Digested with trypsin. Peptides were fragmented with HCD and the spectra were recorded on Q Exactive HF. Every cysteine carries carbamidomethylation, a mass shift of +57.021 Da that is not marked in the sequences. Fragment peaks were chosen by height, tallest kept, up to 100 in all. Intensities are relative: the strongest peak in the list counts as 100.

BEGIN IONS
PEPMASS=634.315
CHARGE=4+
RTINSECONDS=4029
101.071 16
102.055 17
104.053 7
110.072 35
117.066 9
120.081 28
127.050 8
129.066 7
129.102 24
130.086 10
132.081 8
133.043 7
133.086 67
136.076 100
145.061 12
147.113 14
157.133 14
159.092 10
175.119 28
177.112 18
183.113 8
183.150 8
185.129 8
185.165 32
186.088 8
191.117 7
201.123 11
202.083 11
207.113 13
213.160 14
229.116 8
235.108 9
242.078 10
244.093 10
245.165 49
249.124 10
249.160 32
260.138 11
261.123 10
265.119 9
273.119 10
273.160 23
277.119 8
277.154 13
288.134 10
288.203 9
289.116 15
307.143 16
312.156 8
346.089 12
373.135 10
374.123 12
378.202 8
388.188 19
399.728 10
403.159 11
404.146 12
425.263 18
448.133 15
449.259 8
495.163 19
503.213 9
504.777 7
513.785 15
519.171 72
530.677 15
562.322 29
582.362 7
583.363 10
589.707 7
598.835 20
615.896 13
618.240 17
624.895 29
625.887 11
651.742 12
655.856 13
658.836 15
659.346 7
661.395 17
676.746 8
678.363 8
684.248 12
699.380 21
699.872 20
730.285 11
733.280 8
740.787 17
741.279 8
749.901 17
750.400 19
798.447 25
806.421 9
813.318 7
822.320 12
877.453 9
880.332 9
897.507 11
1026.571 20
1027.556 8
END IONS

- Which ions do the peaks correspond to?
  {"175.119": "y1 +R", "288.203": "y2 +L", "425.263": "y3 +H", "562.322": "y4 +H", "661.395": "y5 +V", "798.447": "y6 +H", "399.728": "y6^2", "897.507": "y7 +V", "449.259": "y7^2", "1026.571": "y8 +E", "513.785": "y8^2", "598.835": "y10^2 +AV", "655.856": "y11^2 +N", "699.380": "y12^2 +S", "749.901": "y13^2 +T", "277.154": "b2 +LY", "378.202": "b3 +T", "504.777": "y8-18^2", "249.160": "a2", "273.119": "int SNA", "403.159": "int TWD", "102.055": "imm(E)", "110.072": "imm(H)", "136.076": "imm(Y)", "159.092": "imm(W)", "750.400": "y13^2 isotope"}

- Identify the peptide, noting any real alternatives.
  1. LYTWDEEVTSNAVEVHVHHLR: 99%

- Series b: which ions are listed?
  b2 and b3.

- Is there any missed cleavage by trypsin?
  No site was missed.

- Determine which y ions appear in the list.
  y1, y2, y3, y4, y5, y6, y7, y8, y10, y11, y12 and y13.

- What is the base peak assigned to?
  m/z 136.076 is identified as imm(Y), representing the immonium ion of tyrosine.